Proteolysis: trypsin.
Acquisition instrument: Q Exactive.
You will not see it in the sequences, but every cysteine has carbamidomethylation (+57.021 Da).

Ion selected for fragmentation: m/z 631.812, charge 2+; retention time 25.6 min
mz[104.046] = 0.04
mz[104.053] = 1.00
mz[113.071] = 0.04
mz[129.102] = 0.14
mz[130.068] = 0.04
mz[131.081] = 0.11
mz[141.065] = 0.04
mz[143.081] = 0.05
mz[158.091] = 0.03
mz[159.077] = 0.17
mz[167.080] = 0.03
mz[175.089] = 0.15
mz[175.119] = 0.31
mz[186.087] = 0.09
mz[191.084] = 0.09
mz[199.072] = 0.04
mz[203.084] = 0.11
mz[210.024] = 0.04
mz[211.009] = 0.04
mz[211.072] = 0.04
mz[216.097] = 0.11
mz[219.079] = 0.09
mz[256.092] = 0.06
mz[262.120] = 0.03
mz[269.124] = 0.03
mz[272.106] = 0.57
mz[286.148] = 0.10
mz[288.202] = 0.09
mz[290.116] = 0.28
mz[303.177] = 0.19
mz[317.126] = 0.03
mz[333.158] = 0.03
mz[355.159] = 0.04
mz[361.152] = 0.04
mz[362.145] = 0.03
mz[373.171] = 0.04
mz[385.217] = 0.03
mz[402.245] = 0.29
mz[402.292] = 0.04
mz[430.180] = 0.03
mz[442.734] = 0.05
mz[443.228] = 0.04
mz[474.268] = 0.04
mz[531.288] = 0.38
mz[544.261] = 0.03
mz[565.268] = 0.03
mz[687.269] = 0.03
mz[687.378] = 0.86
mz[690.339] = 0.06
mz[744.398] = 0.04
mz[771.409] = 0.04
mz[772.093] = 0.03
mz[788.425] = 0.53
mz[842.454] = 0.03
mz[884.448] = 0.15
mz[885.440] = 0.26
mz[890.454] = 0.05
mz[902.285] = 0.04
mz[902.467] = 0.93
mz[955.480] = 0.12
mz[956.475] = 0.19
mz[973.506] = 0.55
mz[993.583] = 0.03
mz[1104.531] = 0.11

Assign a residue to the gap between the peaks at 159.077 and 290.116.
The residue mass of methionine (M) is 131.040, which matches the gap of 131.039.

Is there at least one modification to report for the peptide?
No.

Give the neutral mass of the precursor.
1261.609 Da, which is the difference m/z − 1.00728 multiplied by 2.

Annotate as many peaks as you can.
  175.119 y1+
  303.177 y2+
  402.245 y3+
  531.288 y4+
  687.378 y6+
  788.425 y7+
  902.467 y8+
  973.506 y9+
  159.077 b2+
  290.116 b3+
  361.152 b4+
  158.091 y1-NH3+
  286.148 y2-NH3+
  385.217 y3-NH3+
  885.440 y8-NH3+
  442.734 y8-H2O++
  443.228 y8-NH3++
  956.475 y9-NH3+
  544.261 y10-NH3++
  141.065 b2-H2O+
  272.106 b3-H2O+
  131.081 a2+
  262.120 a3+
  333.158 a4+
  175.089 int MA-CO
  186.087 int AN
  191.084 int SM-CO
  203.084 int MA
  216.097 int NT
  219.079 int SM
  317.126 int MAN
  104.053 immonium M

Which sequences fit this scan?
{"ASMANTGVEVQR": "99%"}